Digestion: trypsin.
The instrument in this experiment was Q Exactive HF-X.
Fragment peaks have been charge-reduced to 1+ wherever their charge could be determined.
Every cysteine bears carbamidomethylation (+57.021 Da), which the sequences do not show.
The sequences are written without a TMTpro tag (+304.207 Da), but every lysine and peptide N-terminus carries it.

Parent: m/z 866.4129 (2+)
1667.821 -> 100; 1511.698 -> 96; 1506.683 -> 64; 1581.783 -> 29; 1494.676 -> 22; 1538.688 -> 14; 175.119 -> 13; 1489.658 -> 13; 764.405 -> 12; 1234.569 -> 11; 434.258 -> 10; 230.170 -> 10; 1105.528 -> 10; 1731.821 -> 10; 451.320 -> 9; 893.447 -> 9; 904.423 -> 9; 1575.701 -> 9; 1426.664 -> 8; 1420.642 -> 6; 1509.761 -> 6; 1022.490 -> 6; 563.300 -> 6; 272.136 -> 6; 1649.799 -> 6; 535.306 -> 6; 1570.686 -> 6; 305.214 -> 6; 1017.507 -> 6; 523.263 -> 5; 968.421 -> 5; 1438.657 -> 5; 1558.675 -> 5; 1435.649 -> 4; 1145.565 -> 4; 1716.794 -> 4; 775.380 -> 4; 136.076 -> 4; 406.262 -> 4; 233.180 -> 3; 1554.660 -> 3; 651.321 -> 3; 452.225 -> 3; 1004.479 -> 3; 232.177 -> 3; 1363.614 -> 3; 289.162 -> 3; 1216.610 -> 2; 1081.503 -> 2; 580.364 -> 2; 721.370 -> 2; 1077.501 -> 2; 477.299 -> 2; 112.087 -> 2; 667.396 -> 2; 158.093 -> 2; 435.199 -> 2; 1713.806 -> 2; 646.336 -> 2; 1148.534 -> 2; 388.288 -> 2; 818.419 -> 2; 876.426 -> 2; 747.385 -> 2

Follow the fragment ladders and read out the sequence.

The 2+ precursor ion, m/z 866.4129, has neutral mass 1730.811 Da.

y ions in order from the C-terminus, measured from water plus a proton (19.018):
y1 175.119: +156.101 = R
y2 289.162: +114.043 = N
y3 452.225: +163.063 = Y
y4 523.263: +71.038 = A
y5 651.321: +128.058 = Q
y6 764.405: +113.084 = L/I
y7 893.447: +129.042 = E
y8 1022.490: +129.043 = E
MH+ - last y ion: 709.33 = a gap, left open

b ions: N-terminus first, starting mass one proton (1.007):
b1 434.258: +433.251 = E with the terminal +304.21
b2 563.300: +129.042 = E
b ion 968.421: +405.121 = a gap, left open
b ion 1081.503: +113.082 = L/I

Across the two ladders, b 563.300 to the complement of y 1022.490: 147.04 = M(+15.99)

Peptide matched to the spectrum: EEM[Oxidation]EELQAYNR, computed mass 1730.811 Da. Telling L from I takes more than these masses.

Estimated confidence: near certain, 99%
Fragment matches: 112.087 [immonium R-NH3], 136.076 [immonium Y], 158.093 [y_1-NH3], 175.119 [y_1], 272.136 [y_2-NH3], 289.162 [y_2], 305.214 [whole tag], 406.262 [a_1], 434.258 [b_1], 435.199 [y_3-NH3], 452.225 [y_3], 523.263 [y_4], 535.306 [a_2], 563.300 [b_2], 646.336 [b_3-CH4SO], 651.321 [y_5], 747.385 [y_6-NH3], 764.405 [y_6], 775.380 [b_4-CH4SO], 876.426 [y_7-NH3], 893.447 [y_7], 904.423 [b_5-CH4SO], 968.421 [b_5], 1004.479 [y_8-H2O], 1017.507 [b_6-CH4SO], 1022.490 [y_8], 1081.503 [b_6], 1105.528 [y_9-CH4SO], 1145.565 [b_7-CH4SO], 1234.569 [y_10-CH4SO], 1731.821 [prec]